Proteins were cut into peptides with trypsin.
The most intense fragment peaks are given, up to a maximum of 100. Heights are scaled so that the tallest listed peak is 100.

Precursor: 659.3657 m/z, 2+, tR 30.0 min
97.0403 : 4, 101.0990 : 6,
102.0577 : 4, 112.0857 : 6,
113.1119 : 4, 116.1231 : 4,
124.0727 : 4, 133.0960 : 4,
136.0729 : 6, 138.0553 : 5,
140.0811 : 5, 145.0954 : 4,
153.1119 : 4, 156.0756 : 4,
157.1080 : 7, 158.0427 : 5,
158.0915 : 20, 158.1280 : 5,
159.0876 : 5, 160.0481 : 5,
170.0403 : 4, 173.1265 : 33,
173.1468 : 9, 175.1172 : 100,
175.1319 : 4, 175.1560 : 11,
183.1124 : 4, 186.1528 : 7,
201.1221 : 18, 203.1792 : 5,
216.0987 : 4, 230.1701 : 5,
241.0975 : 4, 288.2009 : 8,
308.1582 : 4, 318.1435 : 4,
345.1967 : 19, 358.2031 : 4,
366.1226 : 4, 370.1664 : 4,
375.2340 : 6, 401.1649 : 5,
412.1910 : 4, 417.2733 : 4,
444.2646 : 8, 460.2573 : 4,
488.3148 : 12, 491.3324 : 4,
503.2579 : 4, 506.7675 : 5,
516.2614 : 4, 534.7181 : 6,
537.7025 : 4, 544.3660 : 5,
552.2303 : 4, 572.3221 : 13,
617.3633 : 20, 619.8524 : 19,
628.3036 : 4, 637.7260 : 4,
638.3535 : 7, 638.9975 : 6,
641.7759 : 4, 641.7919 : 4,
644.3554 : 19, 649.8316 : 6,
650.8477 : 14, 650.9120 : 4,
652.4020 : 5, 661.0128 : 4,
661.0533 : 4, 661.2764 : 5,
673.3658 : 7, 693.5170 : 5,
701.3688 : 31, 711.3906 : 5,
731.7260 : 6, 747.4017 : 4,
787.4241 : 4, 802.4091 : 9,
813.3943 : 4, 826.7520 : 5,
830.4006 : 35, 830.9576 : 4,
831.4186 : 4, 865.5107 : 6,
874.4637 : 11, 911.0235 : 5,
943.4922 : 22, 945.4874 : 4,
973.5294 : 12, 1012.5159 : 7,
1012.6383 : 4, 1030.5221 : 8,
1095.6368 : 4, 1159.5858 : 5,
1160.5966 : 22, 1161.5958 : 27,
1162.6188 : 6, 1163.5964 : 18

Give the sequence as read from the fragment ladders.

The neutral mass is 1316.717 Da for the 2+ precursor at m/z 659.3657.

y ions in order from the C-terminus, measured from water plus a proton (19.018):
y1 175.1172: +156.0994 = R
y2 288.2009: +113.0837 = L/I
y3 375.2340: +87.0331 = S
y4 488.3148: +113.0808 = L/I
y5 617.3633: +129.0485 = E
y7 874.4637: +257.1004 = a gap (could be A + W, or C(+57.02) + P, or E + Q, in either order)
y8 973.5294: +99.0657 = V
Remaining mass between the last y ion and MH+: 344.19 = D with the terminal +229.16

We read the b series from the N-terminus, starting from a proton (1.007):
b1 345.1967: +344.1894 = D with the terminal +229.16
b2 444.2646: +99.0679 = V
b3 572.3221: +128.0575 = Q
b4 701.3688: +129.0467 = E
b5 830.4006: +129.0318 = E
b6 943.4922: +113.0916 = L/I
b7 1030.5221: +87.0299 = S
Gap from the last b ion to MH+ - H2O: 269.19 = a gap (could be L/I + R, in either order)

The matched sequence, [+229.1629]-DVQEELSLR, has a theoretical mass of 1316.714 Da. These steps cannot tell L from I.

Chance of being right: 0.99
Ions assigned:
175.1172 y1
288.2009 y2
375.2340 y3
488.3148 y4
617.3633 y5
874.4637 y7
973.5294 y8
345.1967 b1
444.2646 b2
572.3221 b3
701.3688 b4
830.4006 b5
943.4922 b6
1030.5221 b7
157.1080 y1-H2O
158.0915 y1-NH3
358.2031 y3-NH3
1012.5159 b7-H2O
673.3658 a4
802.4091 a5
650.8477 precursor-NH3^2
173.1265 int LS-CO
183.1124 int LS-H2O
201.1221 int LS
112.0857 imm R-NH3
230.1701 intact tag